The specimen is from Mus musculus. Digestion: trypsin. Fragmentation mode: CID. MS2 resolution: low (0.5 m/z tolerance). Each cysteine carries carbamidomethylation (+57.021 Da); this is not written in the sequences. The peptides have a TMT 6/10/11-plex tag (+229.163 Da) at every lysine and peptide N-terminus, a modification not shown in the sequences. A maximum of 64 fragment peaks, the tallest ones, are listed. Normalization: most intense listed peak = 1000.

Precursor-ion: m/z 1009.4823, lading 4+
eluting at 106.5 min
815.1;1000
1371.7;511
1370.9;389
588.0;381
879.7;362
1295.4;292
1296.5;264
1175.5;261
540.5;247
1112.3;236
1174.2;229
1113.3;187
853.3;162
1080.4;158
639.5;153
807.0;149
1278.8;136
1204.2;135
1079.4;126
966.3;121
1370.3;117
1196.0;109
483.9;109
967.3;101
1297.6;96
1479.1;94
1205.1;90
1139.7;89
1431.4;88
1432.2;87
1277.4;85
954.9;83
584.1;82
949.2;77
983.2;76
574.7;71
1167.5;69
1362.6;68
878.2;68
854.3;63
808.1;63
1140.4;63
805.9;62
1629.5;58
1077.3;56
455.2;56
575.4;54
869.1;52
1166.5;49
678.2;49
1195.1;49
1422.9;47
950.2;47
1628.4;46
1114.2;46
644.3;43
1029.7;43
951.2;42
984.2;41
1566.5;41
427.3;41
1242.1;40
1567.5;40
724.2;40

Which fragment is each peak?
678.2: y5, 807.0: y6 +E, 878.2: y7 +A, 949.2: y8 +A, 1077.3: y9 +Q, 1174.2: y10 +P, 588.0: y10²⁺, 644.3: y11²⁺ +L, 1628.4: y14 +PED, 815.1: y14²⁺, 879.7: y15²⁺ +E, 1370.9: y24²⁺, 724.2: b4, 853.3: b5 +E, 966.3: b6 +L, 1079.4: b7 +L, 1166.5: b8 +S, 1295.4: b9 +E, 1139.7: b18²⁺, 1204.2: b19²⁺ +E, 1431.4: b23²⁺, 1277.4: b9-H2O, 808.1: y6+i, 854.3: b5+i, 950.2: y8+i, 1296.5: b9+i, 1629.5: y14+i

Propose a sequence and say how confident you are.
YFLAELLSEPNQTENDALEPEDLPQAAEQDEMR
Confidence: 99%
Next best: none found

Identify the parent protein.
Somatostatin (Sst, P60041), residues 51 to 83.

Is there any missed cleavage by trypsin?
No missed cleavages.

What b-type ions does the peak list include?
b4, b5, b6, b7, b8, b9, b18, b19 and b23.